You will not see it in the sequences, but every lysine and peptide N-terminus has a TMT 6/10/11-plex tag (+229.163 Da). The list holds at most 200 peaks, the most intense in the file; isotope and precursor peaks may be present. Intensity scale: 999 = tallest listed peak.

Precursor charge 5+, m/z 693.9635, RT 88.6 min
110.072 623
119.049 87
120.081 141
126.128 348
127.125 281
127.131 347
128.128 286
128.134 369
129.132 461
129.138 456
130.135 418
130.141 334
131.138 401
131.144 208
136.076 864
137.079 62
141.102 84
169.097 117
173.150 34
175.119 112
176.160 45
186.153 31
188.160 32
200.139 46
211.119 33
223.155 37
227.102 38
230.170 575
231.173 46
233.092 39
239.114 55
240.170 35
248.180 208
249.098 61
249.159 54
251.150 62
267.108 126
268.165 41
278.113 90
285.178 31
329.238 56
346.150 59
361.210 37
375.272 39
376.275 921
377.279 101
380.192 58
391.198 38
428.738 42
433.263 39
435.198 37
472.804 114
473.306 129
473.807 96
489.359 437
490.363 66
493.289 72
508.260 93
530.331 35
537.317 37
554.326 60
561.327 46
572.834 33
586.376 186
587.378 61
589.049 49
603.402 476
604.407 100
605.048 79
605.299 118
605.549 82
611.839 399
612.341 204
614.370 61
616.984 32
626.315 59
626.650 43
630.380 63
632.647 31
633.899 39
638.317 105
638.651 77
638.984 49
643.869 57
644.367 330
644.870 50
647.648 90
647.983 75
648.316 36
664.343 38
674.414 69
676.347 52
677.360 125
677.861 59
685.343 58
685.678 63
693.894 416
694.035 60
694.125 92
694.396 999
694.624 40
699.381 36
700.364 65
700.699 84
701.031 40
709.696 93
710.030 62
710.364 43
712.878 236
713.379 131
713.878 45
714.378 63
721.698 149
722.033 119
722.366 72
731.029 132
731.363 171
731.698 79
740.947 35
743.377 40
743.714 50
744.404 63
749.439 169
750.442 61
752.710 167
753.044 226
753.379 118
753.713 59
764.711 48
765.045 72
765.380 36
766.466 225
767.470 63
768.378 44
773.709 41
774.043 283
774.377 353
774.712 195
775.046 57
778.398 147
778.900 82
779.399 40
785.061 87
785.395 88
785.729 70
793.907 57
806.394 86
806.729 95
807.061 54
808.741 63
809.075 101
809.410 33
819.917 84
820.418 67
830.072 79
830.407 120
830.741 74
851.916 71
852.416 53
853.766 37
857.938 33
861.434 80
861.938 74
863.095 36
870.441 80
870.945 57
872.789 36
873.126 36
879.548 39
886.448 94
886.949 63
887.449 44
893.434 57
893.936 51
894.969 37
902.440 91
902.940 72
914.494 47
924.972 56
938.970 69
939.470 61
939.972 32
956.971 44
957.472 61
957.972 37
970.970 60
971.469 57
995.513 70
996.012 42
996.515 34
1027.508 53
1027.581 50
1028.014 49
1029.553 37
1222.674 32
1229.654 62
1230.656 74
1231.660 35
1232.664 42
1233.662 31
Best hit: YDKIEDMAMM(ox)THLHEPAVLYNLK (prob. 0.95)
Modifications: oxidation on M10
Calculated mass: 3464.8115 Da
Bond coverage: 20 of 22
Measured neutral mass: 3464.781 Da
Residues whose order the peaks leave open: Y1-D2, I4-E5
Peaks accounted for:
- 110.072: immonium H
- 126.128: reporter
- 127.125: reporter
- 127.131: reporter
- 128.128: reporter
- 128.134: reporter
- 129.132: reporter
- 129.138: reporter
- 130.135: reporter
- 130.141: reporter
- 131.138: reporter
- 131.144: reporter
- 136.076: immonium Y
- 137.079: immonium Y 13C
- 141.102: int(PA-CO)
- 169.097: int(PA)
- 211.119: int(TH-CO)
- 223.155: int(HL-CO)
- 227.102: int(EP)
- 230.170: tag ion
- 231.173: tag ion 13C
- 239.114: int(TH)
- 249.098: int(HE-H2O)
- 251.150: int(HL)
- 267.108: int(HE)
- 268.165: int(PAV)
- 278.113: int(YN)
- 376.275: y1
- 377.279: y1 13C
- 380.192: int(LHE)
- 391.198: int(LYN)
- 433.263: b3 2+
- 435.198: int(HEPA)
- 489.359: y2
- 490.363: y2 13C
- 508.260: b2
- 554.326: b5 2+
- 586.376: y3-NH3
- 587.378: y3-NH3 13C
- 603.402: y3
- 604.407: y3 13C
- 611.839: b6 2+
- 612.341: b6 2+ 13C
- 647.648: b12 3+
- 647.983: b12 3+ 13C
- 648.316: b12 3+ 13C2
- 677.360: b7 2+
- 677.861: b7 2+ 13C
- 685.343: b13 3+
- 685.678: b13 3+ 13C
- 712.878: b8 2+
- 713.379: b8 2+ 13C
- 713.878: b8 2+ 13C2
- 714.378: b8 2+ 13C3
- 731.029: b14 3+
- 731.363: b14 3+ 13C
- 731.698: b14 3+ 13C2
- 749.439: y4-NH3
- 750.442: y4-NH3 13C
- 766.466: y4
- 767.470: y4 13C
- 774.043: b15 3+
- 774.377: b15 3+ 13C
- 774.712: b15 3+ 13C2
- 775.046: b15 3+ 13C3
- 778.398: b9 2+
- 778.900: b9 2+ 13C
- 779.399: b9 2+ 13C2
- 806.394: b16 3+
- 806.729: b16 3+ 13C
- 807.061: b16 3+ 13C2
- 830.072: b17 3+
- 830.407: b17 3+ 13C
- 830.741: b17 3+ 13C2
- 851.916: b10 2+
- 852.416: b10 2+ 13C
- 863.095: b18 3+
- 879.548: y5
- 893.434: b11-H2O 2+
- 893.936: b11-H2O 2+ 13C
- 902.440: b11 2+
- 902.940: b11 2+ 13C
- 970.970: b12 2+
- 971.469: b12 2+ 13C
- 1027.508: b13 2+
- 1028.014: b13 2+ 13C
- 1222.674: b6

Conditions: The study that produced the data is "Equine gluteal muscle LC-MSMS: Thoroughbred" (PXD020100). The sample was prepared from Equus caballus. Recorded for this sample: strain: Thoroughbred; material: gluteus medius muscle; mixed groups: 5 RER-susceptible and 5 control horses in one TMT11 multiplex. Proteolytic enzyme: trypsin. The measurements were made on Q Exactive HF.